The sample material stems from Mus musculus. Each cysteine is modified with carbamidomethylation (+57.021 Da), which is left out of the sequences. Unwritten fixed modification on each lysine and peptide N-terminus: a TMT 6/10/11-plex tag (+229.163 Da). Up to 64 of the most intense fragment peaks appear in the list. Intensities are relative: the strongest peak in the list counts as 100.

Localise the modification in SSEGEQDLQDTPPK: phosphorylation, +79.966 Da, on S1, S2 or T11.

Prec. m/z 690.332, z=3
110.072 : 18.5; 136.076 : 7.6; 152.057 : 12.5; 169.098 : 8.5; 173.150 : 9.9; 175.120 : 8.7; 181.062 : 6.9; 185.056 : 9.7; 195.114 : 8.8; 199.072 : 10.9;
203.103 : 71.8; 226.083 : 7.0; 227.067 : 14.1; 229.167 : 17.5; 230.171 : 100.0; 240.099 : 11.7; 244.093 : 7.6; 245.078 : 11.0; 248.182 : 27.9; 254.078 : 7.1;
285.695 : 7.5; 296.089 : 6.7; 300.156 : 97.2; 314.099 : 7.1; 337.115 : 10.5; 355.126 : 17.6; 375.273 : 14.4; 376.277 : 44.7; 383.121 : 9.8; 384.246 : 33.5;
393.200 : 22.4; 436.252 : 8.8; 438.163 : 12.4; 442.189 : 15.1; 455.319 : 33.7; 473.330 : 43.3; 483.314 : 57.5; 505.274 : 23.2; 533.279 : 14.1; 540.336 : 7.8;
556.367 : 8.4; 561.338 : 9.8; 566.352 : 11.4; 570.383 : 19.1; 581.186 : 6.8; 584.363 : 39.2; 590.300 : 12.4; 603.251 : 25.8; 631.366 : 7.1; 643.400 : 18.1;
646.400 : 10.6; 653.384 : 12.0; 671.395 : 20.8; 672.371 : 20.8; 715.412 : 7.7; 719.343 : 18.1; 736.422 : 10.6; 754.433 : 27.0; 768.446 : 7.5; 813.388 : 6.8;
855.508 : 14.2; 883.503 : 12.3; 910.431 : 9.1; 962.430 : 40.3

Position of the modification: T11. Written out: SSEGEQDLQDT(ph)PPK. Take b3 at 533.279, b5 at 719.343 and b7 at 962.430: this evidence fits T11 and not S2. On the basis of b3 at 533.279, b5 at 719.343 and b7 at 962.430, the site that fits is T11, not S1.

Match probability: 99%
Fragment assignments: 230.171 (intact tag) | 285.695 (y3²⁺) | 376.277 (y1) | 455.319 (y2-H2O) | 473.330 (y2) | 533.279 (b3) | 570.383 (y3) | 590.300 (b4) | 719.343 (b5) | 768.446 (y5-H3PO4) | 962.430 (b7)